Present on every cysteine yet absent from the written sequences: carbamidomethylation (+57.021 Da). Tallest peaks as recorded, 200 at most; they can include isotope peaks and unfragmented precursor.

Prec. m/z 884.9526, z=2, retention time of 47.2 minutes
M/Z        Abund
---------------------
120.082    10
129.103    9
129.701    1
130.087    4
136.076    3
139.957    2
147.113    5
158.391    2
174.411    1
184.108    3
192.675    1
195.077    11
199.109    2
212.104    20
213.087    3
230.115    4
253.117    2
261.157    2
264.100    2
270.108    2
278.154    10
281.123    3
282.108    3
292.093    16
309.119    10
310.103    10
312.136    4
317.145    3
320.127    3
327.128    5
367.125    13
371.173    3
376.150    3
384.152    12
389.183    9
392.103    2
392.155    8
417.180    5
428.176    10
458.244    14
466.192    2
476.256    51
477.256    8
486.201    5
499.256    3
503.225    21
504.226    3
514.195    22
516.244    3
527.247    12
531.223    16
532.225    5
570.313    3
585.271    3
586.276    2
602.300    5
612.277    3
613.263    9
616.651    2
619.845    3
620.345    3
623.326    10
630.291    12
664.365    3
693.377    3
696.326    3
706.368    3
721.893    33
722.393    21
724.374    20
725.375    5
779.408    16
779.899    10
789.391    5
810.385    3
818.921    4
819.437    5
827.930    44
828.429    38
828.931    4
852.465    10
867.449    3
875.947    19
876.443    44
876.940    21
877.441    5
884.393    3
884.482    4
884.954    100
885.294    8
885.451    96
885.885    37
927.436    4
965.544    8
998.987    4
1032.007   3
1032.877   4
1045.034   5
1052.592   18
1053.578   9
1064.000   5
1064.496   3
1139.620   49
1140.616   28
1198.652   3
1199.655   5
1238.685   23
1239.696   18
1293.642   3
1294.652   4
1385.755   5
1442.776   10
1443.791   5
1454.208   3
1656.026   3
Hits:
1) NPDGFVSSLKTFPTMK (0.99)
Modified residues: none | Formula: C80H125N19O24S | Precursor mass error: +2.3 ppm | From protein: Decapping and exoribonuclease protein (DXO, O77932) | Location: 295-310 | Order not shown by the fragments: P13-T14
Assignments: Imm-F at 120.082; y1-H2O at 129.103; y1-NH3 at 130.087; y1 at 147.113; a2 at 184.108; b2-NH3 at 195.077; int PT at 199.109; b2 at 212.104; int PD at 213.087; int PDG at 270.108; y2 at 278.154; b3-H2O at 309.119; b3-NH3 at 310.103; int DGF at 320.127; b3 at 327.128; b4-NH3 at 367.125; b4 at 384.152; int PDGF at 417.180; y4-H2O at 458.244; y4 at 476.256; y4 13C at 477.256; a5 at 503.225; a5 13C at 504.226; b5-NH3 at 514.195; int PDGFV at 516.244; b5 at 531.223; b5 13C at 532.225; y10(2+) at 570.313; b6-H2O at 612.277; b6-NH3 at 613.263; y11(2+) at 619.845; y11(2+) 13C at 620.345; y5 at 623.326; b6 at 630.291; y12(2+) at 693.377; y6-H2O at 706.368; y13(2+) at 721.893; y13(2+) 13C at 722.393; y6 at 724.374; y6 13C at 725.375; y14(2+) at 779.408; y15-H2O(2+) at 818.921; y15(2+) at 827.930; y15(2+) 13C at 828.429; y15(2+) 13C2 at 828.931; y7 at 852.465; prec-H2O(2+) at 875.947; prec-NH3(2+) at 876.443; prec-NH3(2+) 13C at 876.940; prec-NH3(2+) 13C2 at 877.441; prec(2+) at 884.954; prec(2+) 13C at 885.451; y8 at 965.544; y9 at 1052.592; y10 at 1139.620; y10 13C at 1140.616; y11 at 1238.685; y11 13C at 1239.696; b12 at 1293.642; b12 13C at 1294.652; y12 at 1385.755; y13 at 1442.776; y13 13C at 1443.791

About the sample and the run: The biological material was derived from Homo sapiens. Digestion enzyme: trypsin. Fragmentation was done with HCD.